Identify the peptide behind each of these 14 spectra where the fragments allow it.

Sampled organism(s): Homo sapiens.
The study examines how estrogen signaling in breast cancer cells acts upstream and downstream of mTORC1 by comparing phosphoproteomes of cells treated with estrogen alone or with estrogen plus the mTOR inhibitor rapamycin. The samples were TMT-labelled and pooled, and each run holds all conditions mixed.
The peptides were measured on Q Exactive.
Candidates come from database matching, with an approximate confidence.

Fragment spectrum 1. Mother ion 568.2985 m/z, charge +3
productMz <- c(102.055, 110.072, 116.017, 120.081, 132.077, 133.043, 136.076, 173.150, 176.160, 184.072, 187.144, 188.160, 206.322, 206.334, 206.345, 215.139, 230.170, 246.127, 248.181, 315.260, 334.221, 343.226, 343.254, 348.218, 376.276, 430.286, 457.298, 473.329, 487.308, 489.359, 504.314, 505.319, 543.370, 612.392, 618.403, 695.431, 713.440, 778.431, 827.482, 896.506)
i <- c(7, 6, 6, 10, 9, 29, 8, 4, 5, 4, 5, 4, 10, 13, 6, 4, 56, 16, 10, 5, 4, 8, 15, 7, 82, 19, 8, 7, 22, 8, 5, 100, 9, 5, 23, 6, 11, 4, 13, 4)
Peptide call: [TMT6plex]-LSLS[Phospho]TNC[Carbamidomethyl]IEK[TMT6plex]
Probability: 0.80
Other contenders: [TMT6plex]-LSLST[Phospho]NC[Carbamidomethyl]IEK[TMT6plex] (prob. 0.20)
Positional isomers that this scan does not fully resolve.
Interpreted peaks (best match):
y2	505.319
y1	376.276
intact tag	230.170
imm C(cam)	133.043
y3	618.403
y2-H2O	487.308
b2	430.286
b1	343.254
b6-H3PO4	827.482
b5-H3PO4	713.440
b3	543.370
imm E	102.055
b4-H3PO4	612.392
a1	315.260
y4	778.431

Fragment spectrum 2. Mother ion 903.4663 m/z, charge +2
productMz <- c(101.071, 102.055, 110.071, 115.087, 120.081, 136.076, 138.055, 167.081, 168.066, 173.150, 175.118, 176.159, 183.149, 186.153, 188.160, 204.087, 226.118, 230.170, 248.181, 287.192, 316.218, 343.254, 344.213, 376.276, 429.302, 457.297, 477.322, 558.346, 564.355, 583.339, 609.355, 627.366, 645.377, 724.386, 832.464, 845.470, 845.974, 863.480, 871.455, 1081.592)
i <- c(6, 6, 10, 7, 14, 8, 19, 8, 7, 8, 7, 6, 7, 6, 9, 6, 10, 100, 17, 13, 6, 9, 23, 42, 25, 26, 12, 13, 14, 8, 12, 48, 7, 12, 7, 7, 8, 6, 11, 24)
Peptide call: [TMT6plex]-GGLTS[Phospho]PIFC[Carbamidomethyl]STK[TMT6plex]
Probability: 0.99
Molecular formula: C71[13C]8H131N16[15N]2O25PS | Calculated mass: 1804.9200 Da | Precursor mass error: -1.1 ppm | Intensity explained: 65%
Interpreted peaks:
intact tag	230.170
b5-H3PO4	627.366
y1	376.276
b3	457.297
a3	429.302
y7	1081.592
b2	344.213
y3	564.355
imm F	120.081
b1	287.192
b4	558.346
y4	724.386
y2	477.322
y5	871.455
a2	316.218

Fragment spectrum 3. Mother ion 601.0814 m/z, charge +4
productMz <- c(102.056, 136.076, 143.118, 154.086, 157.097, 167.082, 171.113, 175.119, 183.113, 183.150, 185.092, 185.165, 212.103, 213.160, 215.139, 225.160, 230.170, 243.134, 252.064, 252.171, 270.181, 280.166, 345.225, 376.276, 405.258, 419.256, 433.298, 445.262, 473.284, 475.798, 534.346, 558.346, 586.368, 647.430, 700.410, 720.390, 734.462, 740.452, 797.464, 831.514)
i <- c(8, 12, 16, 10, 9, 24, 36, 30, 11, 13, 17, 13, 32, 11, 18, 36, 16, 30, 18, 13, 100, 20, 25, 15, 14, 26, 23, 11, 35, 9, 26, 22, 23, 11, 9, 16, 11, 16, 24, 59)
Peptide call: unknown

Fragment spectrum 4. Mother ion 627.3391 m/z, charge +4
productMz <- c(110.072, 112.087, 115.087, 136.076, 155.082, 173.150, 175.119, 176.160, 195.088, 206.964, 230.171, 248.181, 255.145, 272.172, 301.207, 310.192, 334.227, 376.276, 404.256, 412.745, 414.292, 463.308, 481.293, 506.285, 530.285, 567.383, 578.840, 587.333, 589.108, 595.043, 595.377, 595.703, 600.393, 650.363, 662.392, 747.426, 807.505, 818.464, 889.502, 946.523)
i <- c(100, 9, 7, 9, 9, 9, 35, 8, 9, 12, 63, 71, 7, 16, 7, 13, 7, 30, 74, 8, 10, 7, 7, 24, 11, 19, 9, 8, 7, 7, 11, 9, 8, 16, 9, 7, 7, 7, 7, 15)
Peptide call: [TMT6plex]-AIPRGT[Phospho]PGPPPAHGAALQPHPR isolated at M+2
Probability: 0.99
Molecular formula: C106[13C]4H176N34[15N]O30P | Calculated mass: 2503.3165 Da | Intensity explained: 63%
Interpreted peaks:
imm H	110.072
b6-H3PO4^2	404.256
intact tag	230.171
y1	175.119
y4	506.285
y2	272.172
y9	946.523
b8^2	530.285
b2	414.292
imm R-NH3	112.087
b12-H3PO4^2	662.392
int(PG)	155.082
int(HG)	195.088
b8-H3PO4^2	481.293
y2-NH3	255.145
b6-H3PO4	807.505
y7	818.464
b1	301.207
b4^2	334.227
y6	747.426
y8	889.502

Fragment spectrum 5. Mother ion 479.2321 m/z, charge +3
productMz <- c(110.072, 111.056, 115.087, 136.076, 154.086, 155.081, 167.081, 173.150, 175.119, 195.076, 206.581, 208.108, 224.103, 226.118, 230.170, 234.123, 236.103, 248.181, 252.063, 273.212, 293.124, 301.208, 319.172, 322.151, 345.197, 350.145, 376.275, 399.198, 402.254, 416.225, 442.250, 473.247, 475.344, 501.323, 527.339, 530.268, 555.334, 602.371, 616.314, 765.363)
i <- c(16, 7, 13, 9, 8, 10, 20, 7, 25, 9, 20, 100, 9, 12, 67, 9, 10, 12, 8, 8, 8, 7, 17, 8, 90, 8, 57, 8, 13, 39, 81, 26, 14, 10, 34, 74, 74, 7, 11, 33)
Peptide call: [TMT6plex]-DPLSS[Phospho]PGGPGSR
Probability: 0.85
Other contenders: [TMT6plex]-DPLS[Phospho]SPGGPGSR (prob. 0.10)
Positional isomers that this scan does not fully resolve.
Molecular formula: C54[13C]4H96N16[15N]O23P | Calculated mass: 1434.6707 Da | Precursor mass error: +2.6 ppm | Intensity explained: 55%
Interpreted peaks (best match):
b1	345.197
b2	442.250
y6	530.268
b3	555.334
intact tag	230.170
y4	416.225
a3	527.339
y5	473.247
y1	175.119
y3	319.172
int(PG)	155.081
y4-NH3	399.198

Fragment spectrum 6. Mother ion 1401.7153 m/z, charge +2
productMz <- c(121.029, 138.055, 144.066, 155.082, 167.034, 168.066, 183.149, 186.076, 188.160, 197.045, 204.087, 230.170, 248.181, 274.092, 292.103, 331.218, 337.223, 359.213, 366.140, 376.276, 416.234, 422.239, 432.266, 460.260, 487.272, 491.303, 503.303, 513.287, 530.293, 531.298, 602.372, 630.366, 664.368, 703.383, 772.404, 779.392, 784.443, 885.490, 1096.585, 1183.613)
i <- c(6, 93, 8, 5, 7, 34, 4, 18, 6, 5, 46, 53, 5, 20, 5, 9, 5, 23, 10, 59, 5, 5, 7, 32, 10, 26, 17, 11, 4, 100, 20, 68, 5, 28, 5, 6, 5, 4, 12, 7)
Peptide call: [TMT6plex]-ETAVPGPLGIEDISPNLS[Phospho]PDDK[TMT6plex]
Probability: 0.99
Molecular formula: C114[13C]8H199N26[15N]2O44P | Calculated mass: 2801.4142 Da | Precursor mass error: +0.7 ppm | Intensity explained: 62%
Interpreted peaks:
b3	531.298
b4	630.366
y1	376.276
intact tag	230.170
b2	460.260
y4	703.383
y2	491.303
b1	359.213
a4	602.372
a3	503.303
y8-H3PO4	1096.585
b3-H2O	513.287
a1	331.218
y9-H3PO4	1183.613
a2	432.266
y5-H3PO4	772.404
int(PG)	155.082
b6	784.443
int(PGPLG)	422.239
y6-H3PO4	885.490

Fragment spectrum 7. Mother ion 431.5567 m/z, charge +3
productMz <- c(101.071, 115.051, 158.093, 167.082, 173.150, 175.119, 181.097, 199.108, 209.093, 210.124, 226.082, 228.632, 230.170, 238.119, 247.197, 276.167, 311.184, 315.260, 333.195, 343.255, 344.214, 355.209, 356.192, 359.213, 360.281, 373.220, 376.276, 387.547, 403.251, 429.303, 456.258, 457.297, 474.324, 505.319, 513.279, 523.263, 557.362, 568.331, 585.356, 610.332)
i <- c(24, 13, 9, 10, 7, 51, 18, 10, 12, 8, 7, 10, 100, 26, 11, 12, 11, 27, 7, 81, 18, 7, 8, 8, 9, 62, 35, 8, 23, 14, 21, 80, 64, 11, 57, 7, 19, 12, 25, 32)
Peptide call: [TMT6plex]-LNQPGT[Phospho]PTR
Probability: 0.99
Molecular formula: C49[13C]4H91N15[15N]O19P | Calculated mass: 1291.6489 Da | Precursor mass error: -0.5 ppm | Intensity explained: 70%
Interpreted peaks:
intact tag	230.170
b1	343.255
b2	457.297
y3	373.220
y5-H3PO4	513.279
y1	175.119
y6-H3PO4	610.332
a1	315.260
b3	585.356
imm Q	101.071
y4-H3PO4	456.258
a3	557.362
int(PT-H2O)	181.097
a2	429.303
b3-NH3	568.331
y2	276.167
y4-H3PO4^2	228.632
int(PT)	199.108
y1-NH3	158.093
y3-NH3	356.192
y3-H2O	355.209

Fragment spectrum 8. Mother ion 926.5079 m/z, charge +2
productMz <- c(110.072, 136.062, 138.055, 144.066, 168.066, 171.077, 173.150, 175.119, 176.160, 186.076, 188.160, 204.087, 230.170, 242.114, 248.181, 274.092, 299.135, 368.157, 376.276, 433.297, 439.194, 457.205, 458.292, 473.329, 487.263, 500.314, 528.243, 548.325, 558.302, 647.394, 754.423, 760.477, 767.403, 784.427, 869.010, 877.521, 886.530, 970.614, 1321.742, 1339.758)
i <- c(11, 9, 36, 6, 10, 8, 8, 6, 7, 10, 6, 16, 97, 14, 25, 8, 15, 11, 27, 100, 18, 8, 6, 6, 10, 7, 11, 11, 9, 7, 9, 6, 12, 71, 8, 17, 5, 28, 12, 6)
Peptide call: [TMT6plex]-NRSNT[Phospho]PILVDGK[TMT6plex]
Probability: 0.75
Other contenders: [TMT6plex]-NRS[Phospho]NTPILVDGK[TMT6plex] (prob. 0.25)
Positional isomers that this scan does not fully resolve.
Interpreted peaks (best match):
y2	433.297
intact tag	230.170
b5-H3PO4	784.427
y7	970.614
y1	376.276
precursor-H3PO4^2	877.521
b10-H3PO4	1321.742
y3	548.325
b2	500.314
y4	647.394
y5	760.477

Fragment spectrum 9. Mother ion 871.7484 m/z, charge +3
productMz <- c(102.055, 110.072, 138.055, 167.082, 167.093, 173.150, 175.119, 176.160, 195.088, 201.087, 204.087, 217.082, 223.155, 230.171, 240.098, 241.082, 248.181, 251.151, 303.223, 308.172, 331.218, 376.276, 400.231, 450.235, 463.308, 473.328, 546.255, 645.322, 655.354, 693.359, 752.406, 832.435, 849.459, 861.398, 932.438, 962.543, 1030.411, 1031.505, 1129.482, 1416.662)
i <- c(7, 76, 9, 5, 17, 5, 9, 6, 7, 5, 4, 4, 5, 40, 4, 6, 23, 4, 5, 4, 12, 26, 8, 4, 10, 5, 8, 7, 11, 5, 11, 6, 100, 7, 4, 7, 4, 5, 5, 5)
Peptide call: [TMT6plex]-S[Phospho]C[Carbamidomethyl]SVTDAVAEQGHLPPPSAPAGR
Probability: 0.50
Other contenders: [TMT6plex]-SC[Carbamidomethyl]S[Phospho]VTDAVAEQGHLPPPSAPAGR (prob. 0.40); [TMT6plex]-SC[Carbamidomethyl]SVT[Phospho]DAVAEQGHLPPPSAPAGR (prob. 0.10)
Positional isomers that this scan does not fully resolve.
Interpreted peaks (best match):
y9	849.459
imm H	110.072
intact tag	230.171
int(GH-CO)	167.093
y7	655.354
y8	752.406
y1	175.119
y4	400.231
b3-H3PO4	546.255
imm E	102.055
int(GH)	195.088
y10	962.543
b4-H3PO4	645.322
b6-H3PO4	861.398
y9-NH3	832.435
int(HL-CO)	223.155
b8	1129.482
int(AE)	201.087
b12-H3PO4	1416.662
b8-H3PO4	1031.505
int(PPPSA)	450.235
int(HL)	251.151
b7-H3PO4	932.438
int(GHL)	308.172
b7	1030.411
int(TD)	217.082

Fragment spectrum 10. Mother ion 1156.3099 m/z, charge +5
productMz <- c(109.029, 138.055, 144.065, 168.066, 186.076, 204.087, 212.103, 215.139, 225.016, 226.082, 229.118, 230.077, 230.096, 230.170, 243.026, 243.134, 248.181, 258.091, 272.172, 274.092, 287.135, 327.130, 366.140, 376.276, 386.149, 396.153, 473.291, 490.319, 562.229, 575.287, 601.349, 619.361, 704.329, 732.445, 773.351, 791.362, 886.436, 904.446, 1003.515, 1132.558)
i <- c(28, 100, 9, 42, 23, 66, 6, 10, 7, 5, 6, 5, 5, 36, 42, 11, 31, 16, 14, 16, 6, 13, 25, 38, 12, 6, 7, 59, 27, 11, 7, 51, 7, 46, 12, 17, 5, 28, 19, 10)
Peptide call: unknown

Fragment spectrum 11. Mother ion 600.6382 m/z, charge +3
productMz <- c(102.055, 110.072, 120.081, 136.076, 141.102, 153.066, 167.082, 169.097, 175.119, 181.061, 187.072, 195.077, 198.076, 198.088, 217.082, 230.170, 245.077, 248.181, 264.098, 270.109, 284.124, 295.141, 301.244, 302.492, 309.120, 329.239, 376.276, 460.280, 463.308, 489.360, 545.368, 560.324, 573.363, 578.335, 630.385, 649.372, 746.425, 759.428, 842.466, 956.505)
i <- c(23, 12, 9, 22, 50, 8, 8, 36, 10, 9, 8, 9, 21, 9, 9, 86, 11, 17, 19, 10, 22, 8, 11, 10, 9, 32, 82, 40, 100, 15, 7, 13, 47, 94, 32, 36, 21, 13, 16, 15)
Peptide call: [TMT6plex]-VMLGET[Phospho]NPADSK[TMT6plex]
Probability: 0.99
Molecular formula: C68[13C]8H129N16[15N]2O27PS | Calculated mass: 1798.8942 Da | Precursor mass error: -0.8 ppm | Intensity explained: 78%
Interpreted peaks:
y2	463.308
y3	578.335
intact tag	230.170
y1	376.276
int(PA-CO)	141.102
b3	573.363
b2	460.280
int(PA)	169.097
y4	649.372
b4	630.385
b1	329.239
imm E	102.055
int(PAD)	284.124
y5	746.425
b6-H3PO4	842.466
b7-H3PO4	956.505
y3-H2O	560.324
b5	759.428
a1	301.244
int(GE)	187.072
a3	545.368

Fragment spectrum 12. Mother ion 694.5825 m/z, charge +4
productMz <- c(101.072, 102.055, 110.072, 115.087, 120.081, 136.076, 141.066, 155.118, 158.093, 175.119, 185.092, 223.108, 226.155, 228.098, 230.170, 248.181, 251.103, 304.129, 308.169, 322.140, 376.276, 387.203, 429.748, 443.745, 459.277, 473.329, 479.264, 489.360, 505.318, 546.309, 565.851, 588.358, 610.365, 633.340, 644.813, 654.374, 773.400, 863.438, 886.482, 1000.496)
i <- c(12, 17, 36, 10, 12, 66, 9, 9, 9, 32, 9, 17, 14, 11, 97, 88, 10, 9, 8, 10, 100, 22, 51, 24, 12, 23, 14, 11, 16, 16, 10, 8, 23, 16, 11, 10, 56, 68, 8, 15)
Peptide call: not identified

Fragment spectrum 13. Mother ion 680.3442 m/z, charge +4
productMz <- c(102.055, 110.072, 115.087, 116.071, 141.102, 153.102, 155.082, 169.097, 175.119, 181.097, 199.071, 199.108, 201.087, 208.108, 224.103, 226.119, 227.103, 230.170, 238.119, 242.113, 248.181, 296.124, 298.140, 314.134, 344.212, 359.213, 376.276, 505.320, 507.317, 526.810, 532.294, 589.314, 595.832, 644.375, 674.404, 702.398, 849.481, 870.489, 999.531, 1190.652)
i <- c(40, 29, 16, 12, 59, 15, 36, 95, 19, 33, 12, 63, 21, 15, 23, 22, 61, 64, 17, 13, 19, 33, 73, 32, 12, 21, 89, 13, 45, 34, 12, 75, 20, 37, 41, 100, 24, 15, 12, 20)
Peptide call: no confident match

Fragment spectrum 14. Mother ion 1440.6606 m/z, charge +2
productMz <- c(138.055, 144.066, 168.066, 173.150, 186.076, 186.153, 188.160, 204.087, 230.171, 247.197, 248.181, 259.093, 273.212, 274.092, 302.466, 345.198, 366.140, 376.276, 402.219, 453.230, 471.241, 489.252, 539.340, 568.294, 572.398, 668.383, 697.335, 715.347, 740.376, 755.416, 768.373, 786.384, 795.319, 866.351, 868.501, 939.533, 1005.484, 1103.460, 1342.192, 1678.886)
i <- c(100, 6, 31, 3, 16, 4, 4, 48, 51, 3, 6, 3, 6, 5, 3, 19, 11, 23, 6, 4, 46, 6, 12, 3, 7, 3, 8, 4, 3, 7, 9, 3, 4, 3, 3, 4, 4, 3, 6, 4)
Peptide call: [TMT6plex]-DGS[Phospho]PEAPAS[Phospho]PEREEVALSEYK[TMT6plex] isolated at M+1
Probability: 0.99
Molecular formula: C112[13C]8H191N27[15N]2O48P2 | Calculated mass: 2878.3081 Da | Intensity explained: 43%
Interpreted peaks:
intact tag	230.171
b3-H3PO4	471.241
y1	376.276
b1	345.198
y2	539.340
b6-H3PO4	768.373
b5-H3PO4	697.335
y4	755.416
b2	402.219
b5	795.319
y12	1678.886
y6	939.533
y3	668.383
b4-H3PO4	568.294
y5	868.501
b9-H3PO4	1103.460
b6	866.351